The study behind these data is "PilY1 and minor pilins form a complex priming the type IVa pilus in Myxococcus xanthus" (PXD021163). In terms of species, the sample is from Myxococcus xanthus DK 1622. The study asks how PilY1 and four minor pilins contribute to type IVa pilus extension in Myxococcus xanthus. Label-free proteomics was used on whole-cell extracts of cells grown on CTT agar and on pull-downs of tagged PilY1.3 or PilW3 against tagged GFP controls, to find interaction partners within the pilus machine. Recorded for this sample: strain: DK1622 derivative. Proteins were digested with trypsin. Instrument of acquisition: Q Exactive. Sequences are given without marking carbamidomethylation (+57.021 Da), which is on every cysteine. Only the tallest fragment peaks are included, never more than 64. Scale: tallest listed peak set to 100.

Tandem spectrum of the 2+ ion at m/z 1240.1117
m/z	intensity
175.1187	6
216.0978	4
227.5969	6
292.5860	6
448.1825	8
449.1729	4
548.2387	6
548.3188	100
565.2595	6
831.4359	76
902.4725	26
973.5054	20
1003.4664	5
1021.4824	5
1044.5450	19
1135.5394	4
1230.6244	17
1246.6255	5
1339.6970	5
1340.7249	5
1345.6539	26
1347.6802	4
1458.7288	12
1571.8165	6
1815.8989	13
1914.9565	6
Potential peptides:
1. TNSYVVDELIDWAAAPADPIYR - 99%
Modified residues: none
Chemical formula: C113H167N27O36
Share of listed intensity explained: 90%
Cleavages seen: 13 of 21
Order not shown by the fragments: T1-N2, S3-V5, D7-E8, P16-D18, P19-Y21
Fragment matches: 548.32 = y4, 831.44 = y7, 902.47 = y8, 1345.65 = y12, 973.51 = y9, 1044.55 = y10, 1230.62 = y11, 1815.90 = y16, 1458.73 = y13, 448.18 = b4-H2O, 1914.96 = y17, 548.24 = b5-NH3, 1571.82 = y14, 565.26 = b5, 175.12 = y1, 1003.47 = b9-H2O, 1021.48 = b9, 216.10 = b2